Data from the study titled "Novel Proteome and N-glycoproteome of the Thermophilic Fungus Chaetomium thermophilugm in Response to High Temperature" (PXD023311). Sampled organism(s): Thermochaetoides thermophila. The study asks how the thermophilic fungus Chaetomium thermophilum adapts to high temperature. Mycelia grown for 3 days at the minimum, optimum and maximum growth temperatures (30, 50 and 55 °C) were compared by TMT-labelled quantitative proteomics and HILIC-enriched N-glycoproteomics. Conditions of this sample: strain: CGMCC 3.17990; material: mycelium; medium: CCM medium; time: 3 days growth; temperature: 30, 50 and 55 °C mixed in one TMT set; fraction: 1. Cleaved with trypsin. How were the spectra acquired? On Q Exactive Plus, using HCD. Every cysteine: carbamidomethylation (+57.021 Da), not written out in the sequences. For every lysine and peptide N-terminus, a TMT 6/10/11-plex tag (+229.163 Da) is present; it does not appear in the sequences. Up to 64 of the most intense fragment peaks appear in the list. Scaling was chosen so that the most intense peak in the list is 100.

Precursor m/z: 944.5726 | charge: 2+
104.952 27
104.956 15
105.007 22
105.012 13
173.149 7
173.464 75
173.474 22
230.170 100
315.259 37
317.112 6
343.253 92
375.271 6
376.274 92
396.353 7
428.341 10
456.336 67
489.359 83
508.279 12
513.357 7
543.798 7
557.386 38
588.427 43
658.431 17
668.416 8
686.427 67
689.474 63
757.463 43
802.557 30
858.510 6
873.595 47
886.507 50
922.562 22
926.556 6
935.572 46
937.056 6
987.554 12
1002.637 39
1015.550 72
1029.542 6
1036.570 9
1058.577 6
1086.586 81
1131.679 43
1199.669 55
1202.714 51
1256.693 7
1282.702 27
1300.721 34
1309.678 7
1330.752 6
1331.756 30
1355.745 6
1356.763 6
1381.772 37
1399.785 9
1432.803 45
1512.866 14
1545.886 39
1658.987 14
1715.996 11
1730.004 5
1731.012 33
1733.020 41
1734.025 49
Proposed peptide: LLTEAEEALTVLK (firm, 99%)
Modifications: only the fixed ones; Monoisotopic mass: 1887.1334 Da; Share of listed intensity explained: 77%; Cleavages seen: 12 of 12; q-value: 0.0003; From protein: Nucleoporin NUP159 (NUP159, G0SBS8); Neutral mass: 1887.131 Da; Order not fixed by the main ion series: none
What each peak is:
104.952 27 none
104.956 15 none
105.007 22 none
105.012 13 none
173.149 7 none
173.464 75 none
173.474 22 none
230.170 100 cleaved tag
315.259 37 a1+
317.112 6 none
343.253 92 b1+
375.271 6 none
376.274 92 y1+
396.353 7 none
428.341 10 a2+
456.336 67 b2+
489.359 83 y2+
508.279 12 none
513.357 7 none
543.798 7 none
557.386 38 b3+
588.427 43 y3+
658.431 17 a4+
668.416 8 b4-H2O+
686.427 67 b4+
689.474 63 y4+
757.463 43 b5+
802.557 30 y5+
858.510 6 a6+
873.595 47 y6+
886.507 50 b6+
922.562 22 none
926.556 6 none
935.572 46 p-H2O++
937.056 6 none
987.554 12 a7+
1002.637 39 y7+
1015.550 72 b7+
1029.542 6 none
1036.570 9 none
1058.577 6 none
1086.586 81 b8+
1131.679 43 y8+
1199.669 55 b9+
1202.714 51 y9+
1256.693 7 none
1282.702 27 b10-H2O+
1300.721 34 b10+
1309.678 7 none
1330.752 6 none
1331.756 30 y10+
1355.745 6 none
1356.763 6 none
1381.772 37 b11-H2O+
1399.785 9 b11+
1432.803 45 y11+
1512.866 14 b12+
1545.886 39 y12+
1658.987 14 none
1715.996 11 none
1730.004 5 none
1731.012 33 none
1733.020 41 none
1734.025 49 none